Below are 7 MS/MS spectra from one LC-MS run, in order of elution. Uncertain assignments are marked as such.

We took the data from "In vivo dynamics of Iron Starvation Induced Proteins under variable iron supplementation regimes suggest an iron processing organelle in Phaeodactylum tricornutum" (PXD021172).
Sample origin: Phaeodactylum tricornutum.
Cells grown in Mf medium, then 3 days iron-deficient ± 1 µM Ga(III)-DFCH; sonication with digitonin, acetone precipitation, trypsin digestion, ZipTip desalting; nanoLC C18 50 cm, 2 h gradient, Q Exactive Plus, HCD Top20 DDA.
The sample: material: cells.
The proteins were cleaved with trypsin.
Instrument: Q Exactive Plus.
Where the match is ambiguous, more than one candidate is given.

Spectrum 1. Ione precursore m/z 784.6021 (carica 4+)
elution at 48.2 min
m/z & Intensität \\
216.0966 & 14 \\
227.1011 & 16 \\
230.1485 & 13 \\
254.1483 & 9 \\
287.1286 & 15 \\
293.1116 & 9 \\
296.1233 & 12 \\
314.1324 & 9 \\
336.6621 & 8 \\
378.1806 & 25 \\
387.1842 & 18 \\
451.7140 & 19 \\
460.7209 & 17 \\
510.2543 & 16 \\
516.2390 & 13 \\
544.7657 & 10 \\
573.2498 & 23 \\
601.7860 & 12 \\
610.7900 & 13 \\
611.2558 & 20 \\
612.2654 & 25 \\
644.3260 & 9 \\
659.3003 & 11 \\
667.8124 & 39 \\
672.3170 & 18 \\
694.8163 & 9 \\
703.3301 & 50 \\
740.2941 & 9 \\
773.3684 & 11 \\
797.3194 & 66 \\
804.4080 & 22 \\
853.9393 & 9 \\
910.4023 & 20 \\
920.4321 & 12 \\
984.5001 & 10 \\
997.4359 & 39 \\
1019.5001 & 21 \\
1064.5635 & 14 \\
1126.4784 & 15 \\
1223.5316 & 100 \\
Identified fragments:
y4: 611.2558
y5: 740.2941
y6: 797.3194
y7: 910.4023
y8: 997.4359
y9: 1126.4784
y10: 1223.5316
y10^2: 612.2654
b5: 573.2498
b5^2: 287.1286
b6: 672.3170
b6^2: 336.6621
b7: 773.3684
b7^2: 387.1842
b8: 920.4321
b8^2: 460.7209
b9: 1019.5001
b9^2: 510.2543
b11^2: 610.7900
b12^2: 667.8124
b13^2: 703.3301
b7-H2O^2: 378.1806
b8-H2O^2: 451.7140
b10-H2O^2: 544.7657
b11-H2O^2: 601.7860
b12-NH3^2: 659.3003
b13-NH3^2: 694.8163
a6: 644.3260
int NT: 216.0966
int PE: 227.1011
int YE: 293.1116
int PES-H2O: 296.1233
int PES: 314.1324
Best hit: (+57.02)-HPGSHVTFVSNNAYENTPESLGEC(+57.02)FER, 35% or HPGSH(+57.02)VTFVSNNAYENTPESLGEC(+57.02)FER, 20% or H(+57.02)PGSHVTFVSNNAYENTPESLGEC(+57.02)FER, 20% or anything else, 25%
Too few site-determining ions to place the modification firmly.

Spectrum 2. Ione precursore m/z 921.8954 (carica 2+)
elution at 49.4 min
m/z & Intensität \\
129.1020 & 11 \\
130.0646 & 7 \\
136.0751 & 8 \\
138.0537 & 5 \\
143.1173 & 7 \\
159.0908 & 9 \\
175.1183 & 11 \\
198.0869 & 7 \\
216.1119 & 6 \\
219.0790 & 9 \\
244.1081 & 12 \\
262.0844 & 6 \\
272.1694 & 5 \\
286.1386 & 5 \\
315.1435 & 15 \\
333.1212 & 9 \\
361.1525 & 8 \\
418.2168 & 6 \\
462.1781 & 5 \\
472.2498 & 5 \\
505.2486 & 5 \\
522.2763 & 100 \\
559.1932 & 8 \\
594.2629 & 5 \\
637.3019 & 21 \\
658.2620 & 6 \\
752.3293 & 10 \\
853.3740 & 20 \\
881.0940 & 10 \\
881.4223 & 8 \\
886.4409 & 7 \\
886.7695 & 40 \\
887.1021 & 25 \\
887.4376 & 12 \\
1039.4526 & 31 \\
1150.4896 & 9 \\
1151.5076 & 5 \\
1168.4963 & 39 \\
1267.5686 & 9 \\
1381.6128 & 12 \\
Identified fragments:
y1: 175.1183
y2: 272.1694
y4: 522.2763
y5: 637.3019
y6: 752.3293
y7: 853.3740
y8: 1039.4526
y9: 1168.4963
y10: 1267.5686
y11: 1381.6128
b2: 244.1081
b3: 315.1435
b4: 462.1781
y4-NH3: 505.2486
y9-H2O: 1150.4896
b5-NH3: 559.1932
b6-NH3: 658.2620
a2: 216.1119
int AM(+15.99): 219.0790
int M(+15.99)N: 262.0844
int AM(+15.99)N: 333.1212
int M(+15.99)NV: 361.1525
imm(W): 159.0908
Best hit: GWAM(+15.99)NVEWTDDPH(+15.99)PR, 60% or GWAM(+15.99)NVEWTDDP(+15.99)HPR, 15% or anything else, 25%
Too few site-determining ions to place the modification firmly.

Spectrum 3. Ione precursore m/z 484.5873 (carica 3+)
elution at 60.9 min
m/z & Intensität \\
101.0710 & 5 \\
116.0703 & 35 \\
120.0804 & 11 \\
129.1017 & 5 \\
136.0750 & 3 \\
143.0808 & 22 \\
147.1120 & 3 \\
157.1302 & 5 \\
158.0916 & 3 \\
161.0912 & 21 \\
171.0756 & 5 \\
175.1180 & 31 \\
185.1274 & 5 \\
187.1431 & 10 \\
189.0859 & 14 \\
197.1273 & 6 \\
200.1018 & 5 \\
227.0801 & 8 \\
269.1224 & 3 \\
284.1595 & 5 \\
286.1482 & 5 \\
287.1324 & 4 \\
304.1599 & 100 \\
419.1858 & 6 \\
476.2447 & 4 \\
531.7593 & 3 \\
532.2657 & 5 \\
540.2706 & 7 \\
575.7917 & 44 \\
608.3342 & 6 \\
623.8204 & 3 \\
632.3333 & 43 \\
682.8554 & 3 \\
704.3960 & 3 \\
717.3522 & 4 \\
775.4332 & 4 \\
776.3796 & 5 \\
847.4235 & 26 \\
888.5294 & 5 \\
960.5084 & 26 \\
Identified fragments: -
Best hit: no confident match

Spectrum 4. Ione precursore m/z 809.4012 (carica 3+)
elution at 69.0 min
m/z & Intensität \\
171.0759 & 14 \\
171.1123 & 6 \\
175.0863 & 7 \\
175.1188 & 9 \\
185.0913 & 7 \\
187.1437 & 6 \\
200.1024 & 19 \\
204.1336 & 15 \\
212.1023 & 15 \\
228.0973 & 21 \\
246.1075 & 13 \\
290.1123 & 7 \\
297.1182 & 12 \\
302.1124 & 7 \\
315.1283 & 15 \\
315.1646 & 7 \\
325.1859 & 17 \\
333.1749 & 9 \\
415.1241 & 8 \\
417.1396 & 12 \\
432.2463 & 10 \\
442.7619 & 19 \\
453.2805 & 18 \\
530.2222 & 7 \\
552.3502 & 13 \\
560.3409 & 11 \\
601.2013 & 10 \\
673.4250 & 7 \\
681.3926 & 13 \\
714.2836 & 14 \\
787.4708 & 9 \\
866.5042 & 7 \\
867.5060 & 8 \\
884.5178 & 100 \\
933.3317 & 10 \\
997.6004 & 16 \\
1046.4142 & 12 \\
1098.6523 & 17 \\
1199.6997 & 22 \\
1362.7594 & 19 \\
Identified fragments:
y2: 204.1336
y3: 333.1749
y4: 432.2463
y5: 560.3409
y6: 673.4250
y7: 787.4708
y8: 884.5178
y8^2: 442.7619
y9: 997.6004
y10: 1098.6523
y11: 1199.6997
y12: 1362.7594
b3: 246.1075
y3-H2O: 315.1646
y8-H2O: 866.5042
y8-NH3: 867.5060
b3-H2O: 228.0973
b4-H2O: 315.1283
b8-H2O: 933.3317
b9-H2O: 1046.4142
int PN: 212.1023
int SW(+15.99): 290.1123
int DW: 302.1124
int LPN: 325.1859
int DDW: 417.1396
int PNLK: 453.2805
int DDWL: 530.2222
int PNLKV: 552.3502
int PNLKVE: 681.3926
Best hit: SGTSW(+15.99)DDWLYTTLPNLKVEGK, 35% or SGTSWDDW(+15.99)LYTTLPNLKVEGK, 35% or anything else, 30%
Too few site-determining ions to place the modification firmly.

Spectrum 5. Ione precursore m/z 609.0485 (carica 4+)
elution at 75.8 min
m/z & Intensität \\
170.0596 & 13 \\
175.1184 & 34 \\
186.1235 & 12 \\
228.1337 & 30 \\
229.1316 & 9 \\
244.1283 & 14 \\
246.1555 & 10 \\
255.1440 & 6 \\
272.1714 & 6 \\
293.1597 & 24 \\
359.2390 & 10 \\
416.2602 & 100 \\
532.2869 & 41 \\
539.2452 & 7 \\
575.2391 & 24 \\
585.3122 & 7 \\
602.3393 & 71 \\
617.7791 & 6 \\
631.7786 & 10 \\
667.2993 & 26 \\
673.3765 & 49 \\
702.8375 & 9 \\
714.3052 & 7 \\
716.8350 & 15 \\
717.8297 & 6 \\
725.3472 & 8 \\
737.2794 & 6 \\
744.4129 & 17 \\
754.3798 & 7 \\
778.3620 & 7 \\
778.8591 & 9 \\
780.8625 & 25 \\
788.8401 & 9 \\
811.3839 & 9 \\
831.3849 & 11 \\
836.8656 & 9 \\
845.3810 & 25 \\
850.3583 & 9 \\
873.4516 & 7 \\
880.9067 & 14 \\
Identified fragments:
y1: 175.1184
y2: 246.1555
y3: 359.2390
y4: 416.2602
y5: 602.3393
y6: 673.3765
y7: 744.4129
y8: 873.4516
b2: 228.1337
b6: 737.2794
b7: 850.3583
y2-NH3: 229.1316
y5-NH3: 585.3122
y5-NH3^2: 293.1597
Best hit: INVEQDLPSDLAVQEAAWGLAR with a calcium ion in place of two protons (+37.947 Da) (unlocalised), 90%

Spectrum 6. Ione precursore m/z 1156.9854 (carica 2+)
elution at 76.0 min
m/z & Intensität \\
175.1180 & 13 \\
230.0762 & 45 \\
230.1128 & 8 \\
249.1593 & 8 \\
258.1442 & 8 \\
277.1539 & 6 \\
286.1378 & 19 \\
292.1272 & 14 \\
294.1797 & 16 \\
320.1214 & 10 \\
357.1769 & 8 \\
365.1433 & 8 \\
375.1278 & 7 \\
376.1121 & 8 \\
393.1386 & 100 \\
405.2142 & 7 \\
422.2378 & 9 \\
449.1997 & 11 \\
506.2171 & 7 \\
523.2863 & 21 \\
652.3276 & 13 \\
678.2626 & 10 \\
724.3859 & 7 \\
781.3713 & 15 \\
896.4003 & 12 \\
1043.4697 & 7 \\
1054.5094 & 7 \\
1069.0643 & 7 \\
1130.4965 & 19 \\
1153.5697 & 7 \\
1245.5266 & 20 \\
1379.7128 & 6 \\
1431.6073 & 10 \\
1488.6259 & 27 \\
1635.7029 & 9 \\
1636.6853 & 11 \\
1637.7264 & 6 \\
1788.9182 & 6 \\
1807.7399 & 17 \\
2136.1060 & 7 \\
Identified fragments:
y2: 294.1797
y3: 422.2378
y4: 523.2863
y5: 652.3276
y6: 781.3713
y7: 896.4003
y8: 1043.4697
y9: 1130.4965
y10: 1245.5266
y11: 1431.6073
y12: 1488.6259
y13: 1635.7029
y14: 1807.7399
b2: 230.0762
b3: 393.1386
b4: 506.2171
b5: 678.2626
y2-NH3: 277.1539
y3-NH3: 405.2142
b3-H2O: 375.1278
b3-NH3: 376.1121
a3: 365.1433
int TQ: 230.1128
int ID(+57.02)-CO: 258.1442
int ID(+57.02): 286.1378
int D(+57.02)F-CO: 292.1272
int D(+57.02)F: 320.1214
int YID(+57.02): 449.1997
Best hit: NDYID(+57.02)FGWDSFDEETQFK, 90%

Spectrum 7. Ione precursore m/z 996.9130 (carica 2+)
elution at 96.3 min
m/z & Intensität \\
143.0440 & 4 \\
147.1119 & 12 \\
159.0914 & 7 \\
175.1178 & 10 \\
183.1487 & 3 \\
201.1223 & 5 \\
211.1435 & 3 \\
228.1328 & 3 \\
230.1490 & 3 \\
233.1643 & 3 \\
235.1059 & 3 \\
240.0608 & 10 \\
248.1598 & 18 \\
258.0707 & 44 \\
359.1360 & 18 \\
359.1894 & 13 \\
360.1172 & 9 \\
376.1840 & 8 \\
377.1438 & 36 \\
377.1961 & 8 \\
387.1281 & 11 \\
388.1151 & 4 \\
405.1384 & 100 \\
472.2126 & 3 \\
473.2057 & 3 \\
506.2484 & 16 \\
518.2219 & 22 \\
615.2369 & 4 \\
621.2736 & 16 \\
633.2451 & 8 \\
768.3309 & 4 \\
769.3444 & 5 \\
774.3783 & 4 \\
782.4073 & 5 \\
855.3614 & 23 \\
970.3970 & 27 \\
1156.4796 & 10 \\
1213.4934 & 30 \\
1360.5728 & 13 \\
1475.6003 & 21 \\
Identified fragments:
y1: 147.1119
y2: 248.1598
y3: 377.1961
y4: 506.2484
y5: 621.2736
y6: 768.3309
y7: 855.3614
y8: 970.3970
y9: 1156.4796
y10: 1213.4934
y11: 1360.5728
y12: 1475.6003
b1: 143.0440
b2: 258.0707
b3: 405.1384
b4: 518.2219
b5: 633.2451
y2-H2O: 230.1490
y3-H2O: 359.1894
b2-H2O: 240.0608
b3-H2O: 387.1281
b3-NH3: 388.1151
b5-H2O: 615.2369
a3: 377.1438
int SF: 235.1059
int GWD: 359.1360
int DFI: 376.1840
imm(W): 159.0914
Best hit: (+27.99)-NDFIDFGWDSFDEETK, 85% or anything else, 15%